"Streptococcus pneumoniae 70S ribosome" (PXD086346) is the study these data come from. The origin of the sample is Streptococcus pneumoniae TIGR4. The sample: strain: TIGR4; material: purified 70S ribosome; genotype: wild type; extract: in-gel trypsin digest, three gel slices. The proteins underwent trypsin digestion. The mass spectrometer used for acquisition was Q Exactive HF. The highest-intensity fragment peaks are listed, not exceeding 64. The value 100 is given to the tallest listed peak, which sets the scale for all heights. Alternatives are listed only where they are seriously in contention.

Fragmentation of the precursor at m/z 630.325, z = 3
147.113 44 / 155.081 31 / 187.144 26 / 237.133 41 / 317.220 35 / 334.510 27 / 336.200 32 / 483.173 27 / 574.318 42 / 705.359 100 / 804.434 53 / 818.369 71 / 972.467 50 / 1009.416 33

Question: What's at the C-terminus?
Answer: The residue is lysine (K).

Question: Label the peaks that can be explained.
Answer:
m/z 147.113: y1
m/z 155.081: int(PG)
m/z 237.133: b2
m/z 317.220: y3
m/z 336.200: b3
m/z 574.318: b5
m/z 705.359: y6
m/z 804.434: y7
m/z 818.369: b7
m/z 972.467: b9

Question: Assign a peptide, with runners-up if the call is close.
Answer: VHVHTEDPGLVMQEGLK
Probability correct: 99%